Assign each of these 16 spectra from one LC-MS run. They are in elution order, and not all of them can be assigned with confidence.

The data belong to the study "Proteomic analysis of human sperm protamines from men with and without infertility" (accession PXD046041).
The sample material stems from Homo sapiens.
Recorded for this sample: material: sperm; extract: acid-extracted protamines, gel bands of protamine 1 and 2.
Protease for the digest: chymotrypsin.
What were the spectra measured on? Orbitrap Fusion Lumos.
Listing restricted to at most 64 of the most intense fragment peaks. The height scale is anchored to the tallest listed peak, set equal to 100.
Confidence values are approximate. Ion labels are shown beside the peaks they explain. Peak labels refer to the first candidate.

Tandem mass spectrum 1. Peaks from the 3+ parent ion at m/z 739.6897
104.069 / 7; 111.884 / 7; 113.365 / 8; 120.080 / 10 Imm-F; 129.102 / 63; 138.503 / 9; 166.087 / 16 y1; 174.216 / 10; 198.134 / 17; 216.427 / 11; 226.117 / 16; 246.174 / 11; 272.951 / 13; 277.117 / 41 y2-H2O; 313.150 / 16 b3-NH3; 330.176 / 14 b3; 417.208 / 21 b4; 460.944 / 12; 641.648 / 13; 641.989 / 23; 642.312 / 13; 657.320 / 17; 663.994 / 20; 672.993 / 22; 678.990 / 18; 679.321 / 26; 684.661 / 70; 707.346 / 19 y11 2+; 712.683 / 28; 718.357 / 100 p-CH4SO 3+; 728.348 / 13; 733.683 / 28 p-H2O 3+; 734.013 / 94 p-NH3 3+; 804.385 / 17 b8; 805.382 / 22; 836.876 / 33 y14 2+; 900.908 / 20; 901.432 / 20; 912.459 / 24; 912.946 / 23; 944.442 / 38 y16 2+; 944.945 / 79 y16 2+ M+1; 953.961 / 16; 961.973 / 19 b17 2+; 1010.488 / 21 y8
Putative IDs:
1. SNKSKSGDKQM[Oxidation]SQRESKEF [90%]
Modifications: oxidation on M11
Share of listed intensity explained: 50%
Protein match: A-kinase anchor protein 4 (AKAP4, Q5JQC9)

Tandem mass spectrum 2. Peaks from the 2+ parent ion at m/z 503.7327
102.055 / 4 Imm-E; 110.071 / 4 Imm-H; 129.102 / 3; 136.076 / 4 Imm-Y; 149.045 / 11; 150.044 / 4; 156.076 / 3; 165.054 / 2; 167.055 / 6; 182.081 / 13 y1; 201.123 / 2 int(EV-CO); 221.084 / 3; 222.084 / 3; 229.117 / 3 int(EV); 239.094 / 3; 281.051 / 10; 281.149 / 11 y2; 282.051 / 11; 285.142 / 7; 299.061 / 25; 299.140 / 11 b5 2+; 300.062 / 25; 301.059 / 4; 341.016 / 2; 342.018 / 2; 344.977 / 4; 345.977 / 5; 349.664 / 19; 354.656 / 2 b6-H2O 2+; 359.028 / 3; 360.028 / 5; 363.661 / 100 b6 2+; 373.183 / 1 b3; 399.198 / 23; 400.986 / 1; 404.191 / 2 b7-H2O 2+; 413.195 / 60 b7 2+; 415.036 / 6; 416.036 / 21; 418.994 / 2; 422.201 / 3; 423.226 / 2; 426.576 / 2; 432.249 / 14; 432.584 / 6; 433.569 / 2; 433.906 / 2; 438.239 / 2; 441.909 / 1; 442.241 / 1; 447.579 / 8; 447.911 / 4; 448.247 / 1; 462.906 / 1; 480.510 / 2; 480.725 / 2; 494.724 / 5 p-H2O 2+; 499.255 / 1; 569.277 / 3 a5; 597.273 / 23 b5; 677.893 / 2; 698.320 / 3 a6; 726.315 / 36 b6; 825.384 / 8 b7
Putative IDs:
1. SERSHEVY [98%]
Modifications: none
Share of listed intensity explained: 52%
Protein match: Protamine-2 (PRM2, P04554)

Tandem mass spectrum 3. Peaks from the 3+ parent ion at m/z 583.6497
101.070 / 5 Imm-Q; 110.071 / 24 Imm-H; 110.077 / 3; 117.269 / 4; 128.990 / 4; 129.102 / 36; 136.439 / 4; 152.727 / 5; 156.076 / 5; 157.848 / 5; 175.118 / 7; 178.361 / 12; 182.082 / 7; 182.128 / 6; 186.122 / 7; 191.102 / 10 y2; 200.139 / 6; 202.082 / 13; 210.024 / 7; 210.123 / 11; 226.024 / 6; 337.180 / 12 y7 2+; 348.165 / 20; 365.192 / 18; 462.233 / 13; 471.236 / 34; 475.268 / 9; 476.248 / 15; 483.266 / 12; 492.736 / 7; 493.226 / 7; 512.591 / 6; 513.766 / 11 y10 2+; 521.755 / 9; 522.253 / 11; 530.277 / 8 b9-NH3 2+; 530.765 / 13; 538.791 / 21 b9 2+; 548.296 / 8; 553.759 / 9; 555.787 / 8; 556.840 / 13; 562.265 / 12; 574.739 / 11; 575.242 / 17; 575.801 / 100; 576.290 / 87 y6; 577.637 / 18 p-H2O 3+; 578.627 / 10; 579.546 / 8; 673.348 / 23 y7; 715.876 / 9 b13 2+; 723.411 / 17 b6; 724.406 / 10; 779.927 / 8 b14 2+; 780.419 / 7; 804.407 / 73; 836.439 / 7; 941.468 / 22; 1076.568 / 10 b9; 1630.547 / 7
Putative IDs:
1. KSKEHLPQQPAEGKTA [90%]
Modifications: none
Share of listed intensity explained: 29%
Protein match: IQ domain-containing protein N (IQCN, Q9H0B3)

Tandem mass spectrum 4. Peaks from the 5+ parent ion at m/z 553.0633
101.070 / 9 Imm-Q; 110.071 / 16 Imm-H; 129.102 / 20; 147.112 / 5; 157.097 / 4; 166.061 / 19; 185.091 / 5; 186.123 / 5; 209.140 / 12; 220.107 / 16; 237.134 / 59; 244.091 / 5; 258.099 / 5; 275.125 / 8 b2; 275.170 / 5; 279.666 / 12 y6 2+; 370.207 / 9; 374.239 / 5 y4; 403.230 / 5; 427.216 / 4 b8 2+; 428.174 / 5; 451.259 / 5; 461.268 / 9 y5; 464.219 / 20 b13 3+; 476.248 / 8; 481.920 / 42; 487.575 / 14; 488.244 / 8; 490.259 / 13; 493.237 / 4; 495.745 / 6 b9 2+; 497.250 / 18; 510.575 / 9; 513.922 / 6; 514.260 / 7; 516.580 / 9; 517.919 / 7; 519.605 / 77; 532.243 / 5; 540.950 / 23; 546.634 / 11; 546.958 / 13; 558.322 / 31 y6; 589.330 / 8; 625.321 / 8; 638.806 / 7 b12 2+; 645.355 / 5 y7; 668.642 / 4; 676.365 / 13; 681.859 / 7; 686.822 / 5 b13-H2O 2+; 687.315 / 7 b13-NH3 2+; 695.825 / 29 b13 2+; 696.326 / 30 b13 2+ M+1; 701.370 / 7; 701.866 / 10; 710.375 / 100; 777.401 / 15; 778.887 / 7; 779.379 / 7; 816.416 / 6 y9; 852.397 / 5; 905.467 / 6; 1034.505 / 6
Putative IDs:
1. HHKGGQAHHGTQNPSQDQGNSPSGKGL [90%]
Modifications: none
Share of listed intensity explained: 24%
Protein match: Semenogelin-2 (SEMG2, Q02383)

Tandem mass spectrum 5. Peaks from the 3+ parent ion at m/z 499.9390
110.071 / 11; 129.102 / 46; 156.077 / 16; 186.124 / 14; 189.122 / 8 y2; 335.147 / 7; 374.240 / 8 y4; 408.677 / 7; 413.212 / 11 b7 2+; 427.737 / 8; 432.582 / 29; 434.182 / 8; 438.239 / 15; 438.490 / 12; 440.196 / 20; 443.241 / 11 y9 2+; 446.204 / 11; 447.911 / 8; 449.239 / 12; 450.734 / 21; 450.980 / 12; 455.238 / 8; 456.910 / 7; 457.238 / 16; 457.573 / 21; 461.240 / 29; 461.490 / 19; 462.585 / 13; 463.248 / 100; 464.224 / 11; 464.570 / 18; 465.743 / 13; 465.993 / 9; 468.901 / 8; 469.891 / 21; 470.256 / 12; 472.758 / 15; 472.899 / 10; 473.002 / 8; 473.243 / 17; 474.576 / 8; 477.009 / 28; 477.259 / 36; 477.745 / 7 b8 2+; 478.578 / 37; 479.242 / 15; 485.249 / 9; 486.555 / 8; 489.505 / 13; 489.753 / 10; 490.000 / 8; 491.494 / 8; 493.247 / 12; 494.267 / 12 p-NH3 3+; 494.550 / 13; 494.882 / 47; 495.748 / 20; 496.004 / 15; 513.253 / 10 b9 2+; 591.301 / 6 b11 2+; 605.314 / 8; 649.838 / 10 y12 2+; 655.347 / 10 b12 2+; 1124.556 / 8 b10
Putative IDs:
1. AKERQPDEAVGKVA [90%]
Modifications: none
Share of listed intensity explained: 10%
Protein match: A-kinase anchor protein 4 (AKAP4, Q5JQC9)

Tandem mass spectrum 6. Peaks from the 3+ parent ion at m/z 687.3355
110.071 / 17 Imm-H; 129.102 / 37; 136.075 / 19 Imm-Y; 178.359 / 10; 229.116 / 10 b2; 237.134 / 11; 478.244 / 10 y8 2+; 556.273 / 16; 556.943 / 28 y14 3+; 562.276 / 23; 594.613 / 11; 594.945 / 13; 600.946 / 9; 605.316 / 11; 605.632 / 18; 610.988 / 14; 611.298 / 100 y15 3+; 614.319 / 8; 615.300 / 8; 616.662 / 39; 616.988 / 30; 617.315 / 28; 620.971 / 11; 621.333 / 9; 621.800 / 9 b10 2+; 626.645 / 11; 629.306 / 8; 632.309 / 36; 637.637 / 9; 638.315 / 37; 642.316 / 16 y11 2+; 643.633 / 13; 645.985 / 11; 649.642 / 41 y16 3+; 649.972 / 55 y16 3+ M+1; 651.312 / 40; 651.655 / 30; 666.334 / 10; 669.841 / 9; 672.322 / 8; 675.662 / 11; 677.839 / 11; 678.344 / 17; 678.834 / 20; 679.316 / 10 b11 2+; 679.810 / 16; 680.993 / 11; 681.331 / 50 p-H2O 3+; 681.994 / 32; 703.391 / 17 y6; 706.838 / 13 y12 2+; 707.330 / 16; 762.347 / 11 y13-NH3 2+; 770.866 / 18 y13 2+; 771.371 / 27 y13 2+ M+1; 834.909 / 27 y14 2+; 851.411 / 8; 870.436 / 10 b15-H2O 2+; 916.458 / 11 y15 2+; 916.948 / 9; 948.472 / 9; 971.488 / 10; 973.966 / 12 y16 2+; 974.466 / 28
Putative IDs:
1. LN[Deamidated]YKQEGRDHDKSKGHF [98%]
Modifications: deamidation on N2
Share of listed intensity explained: 41%
Protein match: Semenogelin-2 (SEMG2, Q02383)

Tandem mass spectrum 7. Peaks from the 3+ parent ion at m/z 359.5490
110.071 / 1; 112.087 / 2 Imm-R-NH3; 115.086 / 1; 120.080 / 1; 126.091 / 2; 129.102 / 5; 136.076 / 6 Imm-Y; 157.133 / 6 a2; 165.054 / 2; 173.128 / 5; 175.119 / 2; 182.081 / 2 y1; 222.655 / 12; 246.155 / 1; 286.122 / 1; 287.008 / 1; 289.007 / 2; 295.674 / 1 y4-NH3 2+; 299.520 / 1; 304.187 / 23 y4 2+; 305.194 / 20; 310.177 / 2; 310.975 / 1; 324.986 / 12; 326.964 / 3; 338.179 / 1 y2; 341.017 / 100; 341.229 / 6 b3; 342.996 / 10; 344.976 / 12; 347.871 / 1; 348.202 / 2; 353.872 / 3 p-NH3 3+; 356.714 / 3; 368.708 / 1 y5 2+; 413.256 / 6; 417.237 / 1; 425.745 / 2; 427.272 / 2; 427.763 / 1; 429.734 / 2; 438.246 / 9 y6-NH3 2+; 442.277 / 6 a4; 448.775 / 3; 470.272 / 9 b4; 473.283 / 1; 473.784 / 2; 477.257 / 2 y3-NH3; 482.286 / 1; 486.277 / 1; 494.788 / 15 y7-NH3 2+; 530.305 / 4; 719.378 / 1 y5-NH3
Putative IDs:
1. ALREIRRY [98%]
Modifications: none
Share of listed intensity explained: 29%

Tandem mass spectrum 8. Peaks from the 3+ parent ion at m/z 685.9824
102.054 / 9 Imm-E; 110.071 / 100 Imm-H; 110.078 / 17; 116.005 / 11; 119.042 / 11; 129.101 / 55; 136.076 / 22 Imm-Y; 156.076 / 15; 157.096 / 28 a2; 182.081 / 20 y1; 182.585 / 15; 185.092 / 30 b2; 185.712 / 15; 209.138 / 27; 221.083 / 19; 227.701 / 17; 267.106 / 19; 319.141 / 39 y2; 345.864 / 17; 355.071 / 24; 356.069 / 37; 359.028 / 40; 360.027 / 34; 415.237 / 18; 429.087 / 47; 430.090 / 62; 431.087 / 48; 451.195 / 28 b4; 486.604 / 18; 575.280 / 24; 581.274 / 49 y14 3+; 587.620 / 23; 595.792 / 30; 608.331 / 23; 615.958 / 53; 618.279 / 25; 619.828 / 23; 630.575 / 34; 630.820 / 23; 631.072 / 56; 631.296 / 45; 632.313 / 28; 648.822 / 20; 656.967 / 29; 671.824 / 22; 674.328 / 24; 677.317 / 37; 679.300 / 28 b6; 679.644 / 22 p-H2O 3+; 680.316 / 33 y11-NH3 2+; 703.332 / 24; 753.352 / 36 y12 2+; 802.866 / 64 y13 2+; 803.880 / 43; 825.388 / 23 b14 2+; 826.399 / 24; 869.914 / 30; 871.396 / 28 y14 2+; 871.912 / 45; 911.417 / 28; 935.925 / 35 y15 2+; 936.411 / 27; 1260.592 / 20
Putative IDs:
1. SPEHVEVYERTHGQSHY with an M+1 precursor [99%]
Modifications: none
Share of listed intensity explained: 31%
Protein match: Protamine-2 (PRM2, P04554)

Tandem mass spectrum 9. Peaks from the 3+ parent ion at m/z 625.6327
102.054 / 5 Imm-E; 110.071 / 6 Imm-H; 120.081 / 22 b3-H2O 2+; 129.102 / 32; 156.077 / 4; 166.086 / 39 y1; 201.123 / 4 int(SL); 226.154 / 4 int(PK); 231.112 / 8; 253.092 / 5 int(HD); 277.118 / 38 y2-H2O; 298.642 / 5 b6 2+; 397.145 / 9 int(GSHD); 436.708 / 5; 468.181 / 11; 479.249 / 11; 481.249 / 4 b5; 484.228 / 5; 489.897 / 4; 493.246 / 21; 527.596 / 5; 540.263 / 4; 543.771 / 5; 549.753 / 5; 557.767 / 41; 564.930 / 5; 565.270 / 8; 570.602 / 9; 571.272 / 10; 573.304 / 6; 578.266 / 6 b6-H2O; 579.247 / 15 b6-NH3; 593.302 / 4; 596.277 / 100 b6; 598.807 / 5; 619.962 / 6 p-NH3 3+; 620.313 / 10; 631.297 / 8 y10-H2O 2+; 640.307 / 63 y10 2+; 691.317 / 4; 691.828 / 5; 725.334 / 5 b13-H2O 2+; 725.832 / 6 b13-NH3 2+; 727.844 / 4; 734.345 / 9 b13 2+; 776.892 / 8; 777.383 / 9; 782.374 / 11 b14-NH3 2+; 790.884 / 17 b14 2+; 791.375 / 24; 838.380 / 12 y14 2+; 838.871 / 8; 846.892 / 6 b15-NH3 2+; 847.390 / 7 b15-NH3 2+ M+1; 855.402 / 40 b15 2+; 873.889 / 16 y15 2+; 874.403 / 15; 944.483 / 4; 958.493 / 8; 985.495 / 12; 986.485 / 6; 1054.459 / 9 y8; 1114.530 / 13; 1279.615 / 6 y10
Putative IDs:
1. KAGSHDPKC[Carbamidomethyl]RN[Deamidated]QSLEF [65%]
2. KAGSHDPKC[Carbamidomethyl]RNQ[Deamidated]SLEF [30%]
The site of the modification is ambiguous.
Protein match: A-kinase anchor protein 4 (AKAP4, Q5JQC9)

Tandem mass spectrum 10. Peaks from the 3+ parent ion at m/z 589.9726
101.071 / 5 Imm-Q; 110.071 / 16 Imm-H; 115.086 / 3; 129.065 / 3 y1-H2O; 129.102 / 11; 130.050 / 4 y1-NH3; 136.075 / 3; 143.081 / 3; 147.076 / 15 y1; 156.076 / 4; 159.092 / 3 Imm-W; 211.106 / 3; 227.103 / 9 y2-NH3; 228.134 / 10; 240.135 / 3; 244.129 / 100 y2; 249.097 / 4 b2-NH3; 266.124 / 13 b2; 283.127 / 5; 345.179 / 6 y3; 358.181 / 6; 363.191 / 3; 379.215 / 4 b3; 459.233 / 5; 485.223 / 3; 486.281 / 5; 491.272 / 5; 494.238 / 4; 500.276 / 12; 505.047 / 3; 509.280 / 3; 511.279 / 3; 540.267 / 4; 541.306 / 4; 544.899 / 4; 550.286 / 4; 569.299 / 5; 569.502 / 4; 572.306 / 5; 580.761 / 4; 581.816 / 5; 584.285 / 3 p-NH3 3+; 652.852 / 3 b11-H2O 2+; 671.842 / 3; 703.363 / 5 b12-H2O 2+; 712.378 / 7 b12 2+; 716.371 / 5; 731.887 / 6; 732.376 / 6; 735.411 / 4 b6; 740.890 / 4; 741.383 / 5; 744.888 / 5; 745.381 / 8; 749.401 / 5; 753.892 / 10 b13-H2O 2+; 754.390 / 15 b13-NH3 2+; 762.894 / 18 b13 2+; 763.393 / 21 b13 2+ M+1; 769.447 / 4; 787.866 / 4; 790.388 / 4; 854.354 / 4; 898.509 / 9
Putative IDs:
1. HQIKVEKWSEGTTPQ [90%]
Modifications: none
Share of listed intensity explained: 57%
Protein match: Calcium-binding tyrosine phosphorylation-regulated protein (CABYR, O75952)

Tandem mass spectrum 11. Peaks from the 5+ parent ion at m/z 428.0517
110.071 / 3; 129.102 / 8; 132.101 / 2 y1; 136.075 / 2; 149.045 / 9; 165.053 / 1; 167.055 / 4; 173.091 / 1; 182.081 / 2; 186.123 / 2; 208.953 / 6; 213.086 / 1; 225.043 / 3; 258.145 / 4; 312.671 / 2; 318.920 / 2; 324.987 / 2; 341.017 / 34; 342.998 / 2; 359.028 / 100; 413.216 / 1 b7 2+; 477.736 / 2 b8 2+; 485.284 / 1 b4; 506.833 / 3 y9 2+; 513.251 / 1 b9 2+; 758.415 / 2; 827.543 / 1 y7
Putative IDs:
1. AKERQPDEAVGKVARKQLL [90%]
Modifications: none
Share of listed intensity explained: 6%
Protein match: A-kinase anchor protein 4 (AKAP4, Q5JQC9)

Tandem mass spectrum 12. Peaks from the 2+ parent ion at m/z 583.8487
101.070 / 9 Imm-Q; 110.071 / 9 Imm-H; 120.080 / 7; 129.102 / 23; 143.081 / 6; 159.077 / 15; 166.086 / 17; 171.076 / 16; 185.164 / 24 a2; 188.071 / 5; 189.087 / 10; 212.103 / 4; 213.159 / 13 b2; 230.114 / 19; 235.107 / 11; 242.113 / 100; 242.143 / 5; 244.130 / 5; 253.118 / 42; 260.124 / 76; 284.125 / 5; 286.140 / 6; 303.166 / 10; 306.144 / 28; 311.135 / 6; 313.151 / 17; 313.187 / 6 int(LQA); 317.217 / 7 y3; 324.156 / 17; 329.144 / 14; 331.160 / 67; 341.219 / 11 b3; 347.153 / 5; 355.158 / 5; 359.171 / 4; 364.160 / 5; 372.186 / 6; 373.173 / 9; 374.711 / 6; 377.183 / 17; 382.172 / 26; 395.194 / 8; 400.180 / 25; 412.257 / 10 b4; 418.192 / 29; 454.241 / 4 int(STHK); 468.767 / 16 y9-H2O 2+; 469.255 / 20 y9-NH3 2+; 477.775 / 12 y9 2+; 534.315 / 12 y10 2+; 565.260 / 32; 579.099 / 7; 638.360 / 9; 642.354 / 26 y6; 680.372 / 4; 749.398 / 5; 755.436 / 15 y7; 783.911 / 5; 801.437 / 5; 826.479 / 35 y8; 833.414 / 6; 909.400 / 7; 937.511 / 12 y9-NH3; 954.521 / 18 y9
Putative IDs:
1. VLQAISTHKGL [99%]
Modifications: none
Share of listed intensity explained: 25%
Protein match: Testis-specific H1 histone (H1-7, Q75WM6)

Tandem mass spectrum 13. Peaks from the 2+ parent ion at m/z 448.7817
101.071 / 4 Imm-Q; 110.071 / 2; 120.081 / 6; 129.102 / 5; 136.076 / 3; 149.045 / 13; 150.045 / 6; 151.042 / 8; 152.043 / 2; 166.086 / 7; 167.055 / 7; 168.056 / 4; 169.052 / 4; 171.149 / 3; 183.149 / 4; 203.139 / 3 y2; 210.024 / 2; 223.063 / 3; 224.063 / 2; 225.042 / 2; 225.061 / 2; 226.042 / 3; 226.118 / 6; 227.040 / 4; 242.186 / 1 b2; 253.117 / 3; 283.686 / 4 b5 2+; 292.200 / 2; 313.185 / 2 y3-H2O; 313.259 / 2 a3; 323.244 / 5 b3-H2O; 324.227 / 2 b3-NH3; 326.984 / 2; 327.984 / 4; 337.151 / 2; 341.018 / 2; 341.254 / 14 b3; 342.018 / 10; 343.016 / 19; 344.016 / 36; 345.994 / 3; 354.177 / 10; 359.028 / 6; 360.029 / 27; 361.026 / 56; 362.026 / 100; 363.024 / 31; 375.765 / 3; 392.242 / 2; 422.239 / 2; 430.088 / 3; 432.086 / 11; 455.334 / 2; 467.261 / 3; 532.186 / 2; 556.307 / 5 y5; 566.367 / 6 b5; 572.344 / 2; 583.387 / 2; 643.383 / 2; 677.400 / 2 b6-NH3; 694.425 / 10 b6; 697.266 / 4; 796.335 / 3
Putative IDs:
1. KLVPQQLA [55%]

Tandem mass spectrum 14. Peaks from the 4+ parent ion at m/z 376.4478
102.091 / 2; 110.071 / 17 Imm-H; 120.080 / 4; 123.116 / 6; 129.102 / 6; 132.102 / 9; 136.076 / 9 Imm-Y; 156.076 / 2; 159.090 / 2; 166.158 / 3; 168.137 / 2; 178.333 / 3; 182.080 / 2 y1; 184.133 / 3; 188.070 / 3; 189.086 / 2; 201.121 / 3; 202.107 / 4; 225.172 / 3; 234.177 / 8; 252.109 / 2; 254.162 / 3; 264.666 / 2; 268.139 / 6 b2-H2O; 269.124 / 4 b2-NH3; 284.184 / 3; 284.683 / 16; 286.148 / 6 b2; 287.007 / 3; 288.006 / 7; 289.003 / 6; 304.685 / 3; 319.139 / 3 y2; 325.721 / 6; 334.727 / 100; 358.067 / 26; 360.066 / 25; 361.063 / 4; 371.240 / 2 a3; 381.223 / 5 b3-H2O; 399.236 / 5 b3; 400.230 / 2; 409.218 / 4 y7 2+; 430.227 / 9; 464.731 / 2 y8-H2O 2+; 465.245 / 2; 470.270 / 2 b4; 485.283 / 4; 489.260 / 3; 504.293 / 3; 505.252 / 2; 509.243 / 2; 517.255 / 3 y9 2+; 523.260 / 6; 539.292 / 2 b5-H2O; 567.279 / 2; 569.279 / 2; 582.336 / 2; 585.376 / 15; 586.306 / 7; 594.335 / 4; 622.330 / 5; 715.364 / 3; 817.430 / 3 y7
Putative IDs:
1. ERIASEASRLAHY [95%]
Modifications: none
Share of listed intensity explained: 18%

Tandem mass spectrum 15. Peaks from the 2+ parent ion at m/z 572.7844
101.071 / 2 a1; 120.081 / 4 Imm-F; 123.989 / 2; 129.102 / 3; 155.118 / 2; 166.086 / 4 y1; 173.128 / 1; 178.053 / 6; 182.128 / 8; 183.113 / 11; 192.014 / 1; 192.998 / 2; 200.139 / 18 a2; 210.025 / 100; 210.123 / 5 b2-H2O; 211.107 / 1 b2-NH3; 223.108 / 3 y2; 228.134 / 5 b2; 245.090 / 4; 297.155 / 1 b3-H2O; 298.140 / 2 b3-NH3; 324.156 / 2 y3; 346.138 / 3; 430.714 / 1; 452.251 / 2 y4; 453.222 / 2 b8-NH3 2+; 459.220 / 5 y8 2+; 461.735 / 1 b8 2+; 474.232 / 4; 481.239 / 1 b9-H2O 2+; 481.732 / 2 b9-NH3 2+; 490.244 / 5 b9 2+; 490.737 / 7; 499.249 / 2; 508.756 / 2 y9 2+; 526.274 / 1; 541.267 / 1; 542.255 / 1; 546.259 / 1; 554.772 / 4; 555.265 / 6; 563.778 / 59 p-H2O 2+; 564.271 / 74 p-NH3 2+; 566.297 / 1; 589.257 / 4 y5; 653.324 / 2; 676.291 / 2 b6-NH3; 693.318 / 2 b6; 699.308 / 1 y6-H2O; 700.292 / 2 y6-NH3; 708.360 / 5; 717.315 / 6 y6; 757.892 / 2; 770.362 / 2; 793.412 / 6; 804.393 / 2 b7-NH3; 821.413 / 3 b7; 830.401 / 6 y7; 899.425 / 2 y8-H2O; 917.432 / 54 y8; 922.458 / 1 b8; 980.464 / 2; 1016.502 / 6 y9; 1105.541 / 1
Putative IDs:
1. QVSLQDKTGF plus a sodium ion in place of a proton (+21.982 Da), site not determined [90%]

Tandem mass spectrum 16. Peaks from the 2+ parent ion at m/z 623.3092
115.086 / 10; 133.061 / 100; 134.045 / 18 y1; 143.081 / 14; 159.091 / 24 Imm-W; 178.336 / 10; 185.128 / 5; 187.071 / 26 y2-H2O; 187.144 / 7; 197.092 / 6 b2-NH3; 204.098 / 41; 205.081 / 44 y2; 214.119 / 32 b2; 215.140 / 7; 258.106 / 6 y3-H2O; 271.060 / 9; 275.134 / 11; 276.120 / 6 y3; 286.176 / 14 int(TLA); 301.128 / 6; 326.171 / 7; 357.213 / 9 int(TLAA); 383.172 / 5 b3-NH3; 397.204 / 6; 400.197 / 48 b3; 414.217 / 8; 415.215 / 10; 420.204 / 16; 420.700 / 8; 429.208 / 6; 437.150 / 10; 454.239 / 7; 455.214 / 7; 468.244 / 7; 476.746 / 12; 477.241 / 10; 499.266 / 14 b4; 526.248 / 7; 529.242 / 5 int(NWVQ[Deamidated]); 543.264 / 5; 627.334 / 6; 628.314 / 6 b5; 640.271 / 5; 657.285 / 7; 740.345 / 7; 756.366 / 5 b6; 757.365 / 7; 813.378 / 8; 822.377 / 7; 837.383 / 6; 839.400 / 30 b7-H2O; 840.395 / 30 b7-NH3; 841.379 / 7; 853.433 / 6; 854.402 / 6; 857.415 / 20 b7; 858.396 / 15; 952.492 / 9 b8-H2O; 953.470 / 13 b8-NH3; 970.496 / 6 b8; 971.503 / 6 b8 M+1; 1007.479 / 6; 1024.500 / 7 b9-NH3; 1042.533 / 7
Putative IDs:
1. VNWVQ[Deamidated]QTLAAN[Deamidated] [80%]
2. VNWVQQ[Deamidated]TLAAN[Deamidated] [15%]
The site of the modification is ambiguous.
Protein match: Chymotrypsinogen A (P00766)